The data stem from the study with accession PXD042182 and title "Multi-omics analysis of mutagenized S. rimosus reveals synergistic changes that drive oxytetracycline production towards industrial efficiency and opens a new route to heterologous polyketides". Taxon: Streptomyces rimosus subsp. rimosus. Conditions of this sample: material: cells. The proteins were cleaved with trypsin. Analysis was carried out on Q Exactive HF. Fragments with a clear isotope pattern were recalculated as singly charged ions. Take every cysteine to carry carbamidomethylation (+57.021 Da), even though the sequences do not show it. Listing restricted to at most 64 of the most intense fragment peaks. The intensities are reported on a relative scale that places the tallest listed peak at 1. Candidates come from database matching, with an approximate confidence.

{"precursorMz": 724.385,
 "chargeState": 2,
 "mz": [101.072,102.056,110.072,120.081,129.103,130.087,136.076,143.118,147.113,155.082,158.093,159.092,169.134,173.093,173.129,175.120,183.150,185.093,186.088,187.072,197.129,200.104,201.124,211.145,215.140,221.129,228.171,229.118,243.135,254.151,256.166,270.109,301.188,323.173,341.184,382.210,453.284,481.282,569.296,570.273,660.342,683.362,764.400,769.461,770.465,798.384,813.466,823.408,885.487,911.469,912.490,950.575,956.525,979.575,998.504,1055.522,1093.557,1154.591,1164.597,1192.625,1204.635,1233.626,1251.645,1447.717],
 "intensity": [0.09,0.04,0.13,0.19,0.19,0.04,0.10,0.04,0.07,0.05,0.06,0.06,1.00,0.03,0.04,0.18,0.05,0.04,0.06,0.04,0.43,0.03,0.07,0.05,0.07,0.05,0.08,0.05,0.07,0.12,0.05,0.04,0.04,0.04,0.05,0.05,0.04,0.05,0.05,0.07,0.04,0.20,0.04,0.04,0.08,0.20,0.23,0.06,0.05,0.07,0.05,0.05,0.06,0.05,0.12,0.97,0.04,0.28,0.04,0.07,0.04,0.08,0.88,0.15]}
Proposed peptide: PVPVGSLDITMYR (confident, 99%)
Bond coverage: 9 of 12 | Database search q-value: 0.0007 | Protein: Bifunctional protein PyrR (pyrR, A0ABY3ZAZ3) | Observed mass: 1446.755 Da | Order taken from the database: P1-V2, T10-Y12
Peak labels: 169.134: a2; 1055.522: y9; 1251.645: y11; 197.129: b2; 1154.591: y10; 683.362: y5; 798.384: y6; 175.120: y1; 254.151: PVG internal; 998.504: y8; 136.076: imm Y; 1233.626: y11-H2O; 215.140: IT internal; 911.469: y7; 570.273: y4; 201.124: SL internal; 158.093: y1-NH3; 341.184: PVGS internal; 569.296: PVGSLD internal; 229.118: LD internal; 173.129: SL-CO internal